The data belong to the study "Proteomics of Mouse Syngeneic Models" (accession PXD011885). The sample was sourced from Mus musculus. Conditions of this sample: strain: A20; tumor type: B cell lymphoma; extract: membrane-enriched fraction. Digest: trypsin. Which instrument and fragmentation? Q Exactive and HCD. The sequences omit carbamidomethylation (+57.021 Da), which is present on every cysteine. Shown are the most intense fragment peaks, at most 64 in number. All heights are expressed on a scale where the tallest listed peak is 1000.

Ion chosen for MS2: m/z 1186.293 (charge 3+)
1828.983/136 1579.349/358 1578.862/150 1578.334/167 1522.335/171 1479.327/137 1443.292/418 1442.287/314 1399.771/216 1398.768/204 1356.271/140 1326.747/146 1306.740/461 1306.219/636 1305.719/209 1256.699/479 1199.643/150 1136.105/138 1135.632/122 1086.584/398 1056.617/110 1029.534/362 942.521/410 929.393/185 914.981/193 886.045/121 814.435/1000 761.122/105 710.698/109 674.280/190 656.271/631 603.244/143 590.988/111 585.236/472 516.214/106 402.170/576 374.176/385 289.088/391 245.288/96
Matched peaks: b2 at 289.088, a3 at 374.176, b3 at 402.170, b4 at 516.214, b5-H2O at 585.236, b5 at 603.244, b6-H2O at 656.271, b6 at 674.280, y7 at 814.435, y17 2+ at 914.981, b9-H2O at 929.393, y8 at 942.521, y19 2+ at 1029.534, y21 2+ at 1135.632, y22 2+ at 1199.643, y24 2+ at 1305.719, y24 2+ M+1 at 1306.219, y12 at 1326.747, y26 2+ at 1398.768, y27 2+ at 1442.287, y30 2+ at 1578.334, y17 at 1828.983
Top hit: (ac)-MDLNSASSVVLQVLTQATSQDTAVLKPAEEQLK - 90%
Molecular formula: C152H258N40O55S | Intensity explained: 66% | Backbone bonds with an ion: 14 of 32 | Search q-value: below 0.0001 | Protein match: Importin-11 (Ipo11, Q8K2V6) | Observed mass: 3555.857 Da